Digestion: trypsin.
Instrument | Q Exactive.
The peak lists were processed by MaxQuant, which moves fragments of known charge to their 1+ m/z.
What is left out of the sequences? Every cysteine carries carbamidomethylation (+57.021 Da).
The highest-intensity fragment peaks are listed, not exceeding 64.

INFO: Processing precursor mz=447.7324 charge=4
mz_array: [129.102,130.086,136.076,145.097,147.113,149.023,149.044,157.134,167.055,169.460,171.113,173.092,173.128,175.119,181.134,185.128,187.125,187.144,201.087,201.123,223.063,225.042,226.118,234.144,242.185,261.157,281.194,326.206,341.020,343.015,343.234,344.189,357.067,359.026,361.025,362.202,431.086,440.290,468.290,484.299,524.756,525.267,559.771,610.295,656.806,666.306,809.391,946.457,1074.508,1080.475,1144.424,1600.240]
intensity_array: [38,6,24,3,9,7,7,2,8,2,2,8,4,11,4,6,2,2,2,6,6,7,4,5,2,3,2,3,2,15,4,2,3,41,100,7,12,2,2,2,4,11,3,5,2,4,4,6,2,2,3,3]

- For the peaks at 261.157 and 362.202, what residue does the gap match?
  Observed 101.045, residue mass 101.048, matched to threonine (T).

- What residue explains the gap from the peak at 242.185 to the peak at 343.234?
  The interval measures 101.049 and matches threonine (T), residue mass 101.048.

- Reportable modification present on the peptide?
  None.

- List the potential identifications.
  KLTPETATHYHFTNK
P(correct): 99%
Close rivals: none in contention

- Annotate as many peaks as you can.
  - 147.11: y1
- 261.16: y2
- 362.20: y3
- 809.39: y6
- 946.46: y7
- 559.77: y9++
- 610.30: y10++
- 242.19: b2
- 343.23: b3
- 440.29: b4
- 129.10: y1-H2O
- 130.09: y1-NH3
- 344.19: y3-H2O
- 173.09: y3-NH3++
- 666.31: y11-NH3++
- 326.21: b3-NH3
- 136.08: imm(Y)